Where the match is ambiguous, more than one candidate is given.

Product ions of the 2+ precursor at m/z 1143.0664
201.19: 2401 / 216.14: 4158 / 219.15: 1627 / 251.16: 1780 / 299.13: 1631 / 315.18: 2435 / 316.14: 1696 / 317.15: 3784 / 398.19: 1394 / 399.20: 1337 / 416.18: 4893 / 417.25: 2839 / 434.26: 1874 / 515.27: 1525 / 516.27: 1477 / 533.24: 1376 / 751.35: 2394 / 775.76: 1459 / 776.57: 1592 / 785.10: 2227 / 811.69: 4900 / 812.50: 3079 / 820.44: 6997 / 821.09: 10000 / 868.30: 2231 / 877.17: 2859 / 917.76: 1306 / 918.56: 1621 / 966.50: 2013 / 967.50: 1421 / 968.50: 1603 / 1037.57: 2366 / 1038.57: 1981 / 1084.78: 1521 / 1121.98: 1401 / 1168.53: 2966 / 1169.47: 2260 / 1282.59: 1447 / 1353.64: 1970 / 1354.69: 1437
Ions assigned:
* 219.15 = y2
* 434.26 = y4
* 533.24 = y5
* 251.16 = b2
* 751.35 = b7
* 966.50 = b9
* 1037.57 = b10
* 1168.53 = b11
* 1282.59 = b12
* 1353.64 = b13
* 785.10 = b15^2+
* 820.44 = b16^2+
* 877.17 = b17^2+
* 1084.78 = b21^2+
* 201.19 = y2-H2O
* 315.18 = y3-H2O
* 515.27 = y5-H2O
* 967.50 = b9 isotope
* 1038.57 = b10 isotope
* 1169.47 = b11 isotope
* 1354.69 = b13 isotope
Top candidate: IHSGENLTNAMNATNALVTNTV
Est. probability: 99%
Chemical formula: C94H157N29O35S | Calculated mass: 2284.1118 Da | Explained intensity: 47% | Protein match: Reduced expression 2 (Rex2, A2AWF2) | Measured neutral mass: 2284.118 Da | Residues the ladder does not order: I1-H2, S3-L7, T8-N9, T14-N15, T19-N20

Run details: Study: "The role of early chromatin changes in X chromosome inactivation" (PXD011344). The sample material stems from Mus musculus. The sample: strain: TX1072 female embryonic stem cell line or derived clone; material: embryonic stem cell nuclear extract; extract: anti-FLAG immunoprecipitation, on-bead digest. Proteolytic enzyme: trypsin. Fragmentation was carried out by HCD, with Orbitrap Fusion as the instrument. Fragment masses are of low resolution, good to about 0.5 m/z.